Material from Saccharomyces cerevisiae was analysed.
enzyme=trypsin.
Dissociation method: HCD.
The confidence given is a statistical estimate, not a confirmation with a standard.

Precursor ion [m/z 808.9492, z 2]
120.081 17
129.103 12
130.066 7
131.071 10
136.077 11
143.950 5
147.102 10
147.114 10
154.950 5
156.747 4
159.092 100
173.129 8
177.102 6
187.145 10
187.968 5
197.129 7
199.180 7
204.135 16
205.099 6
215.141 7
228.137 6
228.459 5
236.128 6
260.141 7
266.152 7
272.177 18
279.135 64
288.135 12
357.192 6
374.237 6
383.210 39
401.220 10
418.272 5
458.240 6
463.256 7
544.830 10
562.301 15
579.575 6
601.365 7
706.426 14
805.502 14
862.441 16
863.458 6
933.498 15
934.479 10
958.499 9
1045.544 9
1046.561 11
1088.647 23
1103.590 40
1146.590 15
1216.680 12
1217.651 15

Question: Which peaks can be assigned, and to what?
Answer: 147.114 is y1 +K | 204.135 is y2 +G | 374.237 is y4 +AV | 562.301 is y6 +GM | 862.441 is y9 +SNV | 933.498 is y10 +A | 1046.561 is y11 +L | 1103.590 is y12 +G | 1216.680 is y13 +I | 215.141 is b2 +IT | 401.220 is b3 +W | 129.103 is y1-H2O | 458.240 is y10-H2O++ | 197.129 is b2-H2O | 383.210 is b3-H2O | 187.145 is a2 | 228.137 is internal AVG | 260.141 is internal TW-CO | 288.135 is internal TW | 357.192 is internal WIG | 159.092 is Imm-W

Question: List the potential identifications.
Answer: {"ITWIGLASNVGMAVGK": "confident, 99%"}

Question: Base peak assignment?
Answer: For m/z 159.092, the assignment is Imm-W: the immonium ion of tryptophan.

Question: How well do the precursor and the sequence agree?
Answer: With a calculated m/z of 808.9451, the error comes to +5.1 ppm.

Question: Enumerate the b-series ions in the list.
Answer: b2 and b3.

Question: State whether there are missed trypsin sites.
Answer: The peptide contains none.